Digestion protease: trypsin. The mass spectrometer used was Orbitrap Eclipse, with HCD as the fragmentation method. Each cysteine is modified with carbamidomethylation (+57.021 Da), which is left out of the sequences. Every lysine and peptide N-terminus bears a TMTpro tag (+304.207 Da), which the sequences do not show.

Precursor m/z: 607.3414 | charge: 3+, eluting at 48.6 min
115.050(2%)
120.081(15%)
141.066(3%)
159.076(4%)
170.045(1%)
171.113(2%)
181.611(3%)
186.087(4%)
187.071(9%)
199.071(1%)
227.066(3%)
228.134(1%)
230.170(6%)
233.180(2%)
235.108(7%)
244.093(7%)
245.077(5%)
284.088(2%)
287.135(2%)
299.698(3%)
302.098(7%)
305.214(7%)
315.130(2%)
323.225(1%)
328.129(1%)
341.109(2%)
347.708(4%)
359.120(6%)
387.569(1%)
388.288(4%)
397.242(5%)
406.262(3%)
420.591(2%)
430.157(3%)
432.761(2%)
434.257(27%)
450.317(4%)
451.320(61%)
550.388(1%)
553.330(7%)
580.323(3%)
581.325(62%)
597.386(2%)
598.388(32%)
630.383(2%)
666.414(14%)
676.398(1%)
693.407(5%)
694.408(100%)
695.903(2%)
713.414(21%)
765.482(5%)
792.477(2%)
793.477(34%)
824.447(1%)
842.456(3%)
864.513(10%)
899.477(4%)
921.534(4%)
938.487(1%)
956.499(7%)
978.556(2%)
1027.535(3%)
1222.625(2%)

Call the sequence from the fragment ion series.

The precursor at m/z 607.3414, charge 3+, has a neutral mass of 1819.002 Da.

y ladder from the C-terminus, baseline water + proton = 19.018:
y1 451.320: +432.302 = K(+304.21)
y2 598.388: +147.068 = F
y3 713.414: +115.026 = D
y4 842.456: +129.042 = E
y5 899.477: +57.021 = G
y6 956.499: +57.022 = G
y7 1027.535: +71.036 = A
The whole peptide (MH+) lies 792.47 above the last y ion, matching a gap, not read here

b series, read from the N-terminus, beginning at a proton (1.007):
b1 434.257: +433.250 = E with the terminal +304.21
b2 581.325: +147.068 = F
b3 694.408: +113.083 = L/I
b4 793.477: +99.069 = V
b5 864.513: +71.036 = A
b6 921.534: +57.021 = G
b7 978.556: +57.022 = G
b9 1222.625: +244.069 = a gap (could be D + E, or M(+15.99) + P, in either order)
Gap from the last b ion to MH+ - H2O: 579.37 = a gap (could be F + K(+304.21), in either order)

Matched peptide: EFLVAGGEDFK. Calculated mass: 1819.001 Da. Telling L from I takes more than these masses.

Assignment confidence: 0.99
Assigned peaks:
- 451.32: y1
- 598.39: y2
- 299.70: y2²⁺
- 713.41: y3
- 842.46: y4
- 899.48: y5
- 956.50: y6
- 1027.54: y7
- 434.26: b1
- 581.33: b2
- 694.41: b3
- 793.48: b4
- 864.51: b5
- 921.53: b6
- 978.56: b7
- 1222.63: b9
- 824.45: y4-H2O
- 938.49: y6-H2O
- 676.40: b3-H2O
- 406.26: a1
- 553.33: a2
- 666.41: a3
- 765.48: a4
- 115.05: int. GG
- 159.08: int. GE-CO
- 171.11: int. VA
- 186.09: int. AGG
- 187.07: int. GE
- 227.07: int. ED-H2O
- 228.13: int. VAG
- 244.09: int. GGE
- 245.08: int. ED
- 284.09: int. GED-H2O
- 302.10: int. GED
- 315.13: int. AGGE
- 359.12: int. GGED
- 120.08: immonium F
- 305.21: intact tag